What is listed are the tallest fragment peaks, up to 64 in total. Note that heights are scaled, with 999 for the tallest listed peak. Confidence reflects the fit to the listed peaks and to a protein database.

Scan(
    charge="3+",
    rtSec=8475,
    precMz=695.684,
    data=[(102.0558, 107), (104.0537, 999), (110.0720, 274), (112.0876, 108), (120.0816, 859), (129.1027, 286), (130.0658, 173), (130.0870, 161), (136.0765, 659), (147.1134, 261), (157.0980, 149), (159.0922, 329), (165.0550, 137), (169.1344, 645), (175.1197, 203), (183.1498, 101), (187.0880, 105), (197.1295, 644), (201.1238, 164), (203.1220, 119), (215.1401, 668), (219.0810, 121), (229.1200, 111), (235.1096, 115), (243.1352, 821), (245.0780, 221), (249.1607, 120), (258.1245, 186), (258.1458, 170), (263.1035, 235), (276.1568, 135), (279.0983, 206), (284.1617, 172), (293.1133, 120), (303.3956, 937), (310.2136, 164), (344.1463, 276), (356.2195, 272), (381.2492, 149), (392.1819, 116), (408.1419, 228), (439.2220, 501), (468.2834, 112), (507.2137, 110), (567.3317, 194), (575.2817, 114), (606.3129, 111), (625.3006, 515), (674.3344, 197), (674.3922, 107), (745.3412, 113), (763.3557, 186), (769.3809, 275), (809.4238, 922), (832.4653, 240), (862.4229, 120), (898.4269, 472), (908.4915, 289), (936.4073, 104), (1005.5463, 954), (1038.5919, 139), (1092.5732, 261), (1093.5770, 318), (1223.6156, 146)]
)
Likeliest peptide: LELYDEVMSPVIAWYEK - 0.99
PTMs: none
Calculated monoisotopic mass: 2084.0176 Da
Backbone bonds with an ion: 12 of 16
Neutral mass: 2084.030 Da
Order not shown by the fragments: L1-E2, Y4-E6, I12-A13
Matched peaks: 147.1134 (y1), 276.1568 (y2), 439.2220 (y3), 625.3006 (y4), 809.4238 (y6), 908.4915 (y7), 1005.5463 (y8), 1092.5732 (y9), 1223.6156 (y10), 243.1352 (b2), 356.2195 (b3), 763.3557 (b6), 862.4229 (b7), 129.1027 (y1-H2O), 130.0870 (y1-NH3), 258.1458 (y2-H2O), 745.3412 (b6-H2O), 215.1401 (a2), 169.1344 (int(PV-CO)), 197.1295 (int(PV)), 201.1238 (int(EV-CO)), 219.0810 (int(MS)), 229.1200 (int(EV)), 245.0780 (int(DE)), 258.1245 (int(AW)), 279.0983 (int(YD)), 284.1617 (int(SPV)), 293.1133 (int(YE)), 310.2136 (int(PVI)), 344.1463 (int(DEV)), 381.2492 (int(PVIA)), 392.1819 (int(LYD)), 408.1419 (int(YDE)), 507.2137 (int(YDEV)), 567.3317 (int(PVIAW)), 102.0558 (immonium E), 104.0537 (immonium M), 136.0765 (immonium Y), 159.0922 (immonium W), 1093.5770 (y9 M+1)

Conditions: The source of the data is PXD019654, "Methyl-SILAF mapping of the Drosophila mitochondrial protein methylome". The sample originates from Drosophila melanogaster. Proteins were proteolysed with trypsin. Fragmented using HCD.